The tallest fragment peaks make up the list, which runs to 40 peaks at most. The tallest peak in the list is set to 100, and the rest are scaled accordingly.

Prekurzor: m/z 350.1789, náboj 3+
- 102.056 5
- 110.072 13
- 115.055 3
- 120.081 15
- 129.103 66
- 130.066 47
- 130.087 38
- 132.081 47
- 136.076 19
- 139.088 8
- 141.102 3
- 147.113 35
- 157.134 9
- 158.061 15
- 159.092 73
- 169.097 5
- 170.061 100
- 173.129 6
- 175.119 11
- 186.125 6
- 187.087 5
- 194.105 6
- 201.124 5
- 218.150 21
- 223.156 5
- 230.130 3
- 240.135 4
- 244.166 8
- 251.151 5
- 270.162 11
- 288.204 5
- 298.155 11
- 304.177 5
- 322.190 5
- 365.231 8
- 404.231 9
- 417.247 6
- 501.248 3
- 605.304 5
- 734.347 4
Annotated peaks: y1+ = 147.11, y2+ = 218.15, y3+ = 404.23, y5+ = 605.30, y6+ = 734.35, y1-H2O+ = 129.10, y1-NH3+ = 130.09, y2-NH3+ = 201.12, y3-NH3++ = 194.11, y4-NH3+ = 501.25, b2-NH3+ = 298.16, imm E = 102.06, imm W = 159.09
Proposed sequence: WKESNWAK
Confidence: 0.99
Mods: none; Molecular formula: C49H69N13O13; Mass error: +1.0 ppm; Bond coverage: 5 of 7; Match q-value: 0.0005

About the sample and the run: Source species: Neurospora crassa. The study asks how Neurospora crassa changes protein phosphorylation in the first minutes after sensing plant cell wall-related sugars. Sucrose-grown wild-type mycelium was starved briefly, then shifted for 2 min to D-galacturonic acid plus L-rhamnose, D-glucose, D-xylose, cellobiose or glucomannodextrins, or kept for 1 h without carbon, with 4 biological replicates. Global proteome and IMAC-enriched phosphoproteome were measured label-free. Conditions of this sample: strain: FGSC 2489; genotype: wild type; medium: Vogel's salts, pre-grown on 2% sucrose; treatment: D-xylose; dose: 2 mM; time: 2 minute. Protein cleavage by trypsin. The peptides were measured on Q Exactive.